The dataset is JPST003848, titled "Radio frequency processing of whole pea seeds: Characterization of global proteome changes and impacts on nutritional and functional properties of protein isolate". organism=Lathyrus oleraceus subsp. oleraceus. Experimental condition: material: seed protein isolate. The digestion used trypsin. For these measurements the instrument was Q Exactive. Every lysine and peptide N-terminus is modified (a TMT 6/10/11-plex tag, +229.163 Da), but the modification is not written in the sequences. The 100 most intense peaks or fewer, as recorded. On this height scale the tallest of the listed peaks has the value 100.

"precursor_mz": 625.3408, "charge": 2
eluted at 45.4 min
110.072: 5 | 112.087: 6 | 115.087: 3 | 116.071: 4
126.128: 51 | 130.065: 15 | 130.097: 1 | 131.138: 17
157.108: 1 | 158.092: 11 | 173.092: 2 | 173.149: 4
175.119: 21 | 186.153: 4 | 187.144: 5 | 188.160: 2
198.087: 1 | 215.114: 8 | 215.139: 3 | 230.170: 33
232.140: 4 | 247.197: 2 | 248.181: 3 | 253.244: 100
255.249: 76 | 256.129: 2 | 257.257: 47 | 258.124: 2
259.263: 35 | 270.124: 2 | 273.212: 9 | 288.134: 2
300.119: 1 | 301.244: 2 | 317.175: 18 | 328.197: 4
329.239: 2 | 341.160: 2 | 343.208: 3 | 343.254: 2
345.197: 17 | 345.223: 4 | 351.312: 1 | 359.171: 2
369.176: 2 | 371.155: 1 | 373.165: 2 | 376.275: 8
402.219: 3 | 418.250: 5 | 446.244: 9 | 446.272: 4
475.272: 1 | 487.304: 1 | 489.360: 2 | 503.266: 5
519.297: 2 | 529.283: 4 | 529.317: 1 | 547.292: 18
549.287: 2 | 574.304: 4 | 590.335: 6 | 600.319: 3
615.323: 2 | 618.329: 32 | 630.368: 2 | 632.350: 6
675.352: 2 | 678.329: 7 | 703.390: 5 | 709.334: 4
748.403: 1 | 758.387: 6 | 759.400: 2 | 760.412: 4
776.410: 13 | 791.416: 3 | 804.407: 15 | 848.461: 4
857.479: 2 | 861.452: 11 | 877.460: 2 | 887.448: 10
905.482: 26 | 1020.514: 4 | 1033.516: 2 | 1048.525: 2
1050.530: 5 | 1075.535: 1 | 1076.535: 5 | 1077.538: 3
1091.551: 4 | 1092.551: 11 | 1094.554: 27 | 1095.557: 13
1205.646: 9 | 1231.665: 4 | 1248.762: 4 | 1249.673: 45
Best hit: DTTAWTLGR (confident, 99%)
Mods: only the fixed ones | Calculated monoisotopic mass: 1248.6665 Da | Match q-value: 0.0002 | Observed mass: 1248.667 Da | Order not fixed by the main ion series: none
Identified fragments:
* 112.087 = immonium R-NH3
* 126.128 = tag reporter
* 131.138 = tag reporter
* 157.108 = y1-H2O
* 158.092 = y1-NH3
* 175.119 = y1
* 215.114 = y2-NH3
* 230.170 = whole tag
* 232.140 = y2
* 328.197 = y3-NH3
* 341.160 = internal TAW-H2O
* 345.197 = b1
* 345.223 = y3
* 359.171 = internal TAW
* 418.250 = a2
* 446.244 = b2
* 446.272 = y4
* 519.297 = a3
* 529.283 = b3-H2O
* 547.292 = b3
* 590.335 = a4
* 600.319 = b4-H2O
* 615.323 = y5-NH3
* 618.329 = b4
* 632.350 = y5
* 703.390 = y6
* 776.410 = a5
* 804.407 = b5
* 887.448 = b6-H2O
* 905.482 = y8
* 1249.673 = precursor